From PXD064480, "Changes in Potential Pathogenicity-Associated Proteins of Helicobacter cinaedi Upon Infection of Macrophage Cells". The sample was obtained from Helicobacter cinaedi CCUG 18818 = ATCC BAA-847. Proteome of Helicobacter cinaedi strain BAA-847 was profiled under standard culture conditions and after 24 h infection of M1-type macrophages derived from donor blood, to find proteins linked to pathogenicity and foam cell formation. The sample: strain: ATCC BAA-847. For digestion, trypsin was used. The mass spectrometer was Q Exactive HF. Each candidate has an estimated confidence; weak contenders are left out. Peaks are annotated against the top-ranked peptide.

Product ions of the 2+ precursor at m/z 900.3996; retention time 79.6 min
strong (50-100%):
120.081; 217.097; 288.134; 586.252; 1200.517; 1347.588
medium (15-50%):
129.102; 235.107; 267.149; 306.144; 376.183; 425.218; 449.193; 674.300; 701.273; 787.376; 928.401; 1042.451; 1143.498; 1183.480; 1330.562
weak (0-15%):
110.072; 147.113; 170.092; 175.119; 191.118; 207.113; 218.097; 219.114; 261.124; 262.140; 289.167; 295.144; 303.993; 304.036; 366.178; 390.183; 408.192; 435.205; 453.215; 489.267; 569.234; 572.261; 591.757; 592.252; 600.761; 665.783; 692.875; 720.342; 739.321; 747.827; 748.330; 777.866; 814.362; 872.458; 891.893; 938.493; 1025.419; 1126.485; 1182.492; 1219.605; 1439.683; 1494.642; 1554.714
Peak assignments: 175.119 is y1 +R; 289.167 is y2 +N; 449.193 is y3 +C(cam); 586.252 is y4 +H; 701.273 is y5 +D; 814.362 is y6 +L; 928.401 is y7 +N; 1042.451 is y8 +N; 1143.498 is y9 +T; 572.261 is y9++; 1200.517 is y10 +G; 600.761 is y10++; 1347.588 is y11 +F; 674.300 is y11++; 1494.642 is y12 +F; 747.827 is y12++; 235.107 is b2 +FS; 306.144 is b3 +A; 453.215 is b4 +F; 569.234 is y4-NH3; 1025.419 is y8-NH3; 1126.485 is y9-NH3; 1182.492 is y10-H2O; 1183.480 is y10-NH3; 591.757 is y10-H2O++; 592.252 is y10-NH3++; 1330.562 is y11-NH3; 665.783 is y11-NH3++; 739.321 is y12-NH3++; 217.097 is b2-H2O; 288.134 is b3-H2O; 435.205 is b4-H2O; 207.113 is a2; 425.218 is a4; 891.893 is prec-NH3++; 191.118 is internal AF-CO; 219.114 is internal AF; 267.149 is internal FF-CO; 295.144 is internal FF; 366.178 is internal AFF; 110.072 is immonium H; 120.081 is immonium F; 748.330 is y12++ 13C
Proposed sequence: FSAFFGTNNLDHC(cam)NR
Assignment confidence: 99%
Modifications: carbamidomethylation on C13 | Theoretical neutral mass: 1798.7846 Da | Precursor mass error: +0.1 ppm | Backbone bonds with an ion: 13 of 14 | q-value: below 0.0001 | From protein: 4Fe-4S Mo/W bis-MGD-type domain-containing protein (HCBAA847_0623, A0AAI8MLF7) | Location: 169-183 | Species: Helicobacter cinaedi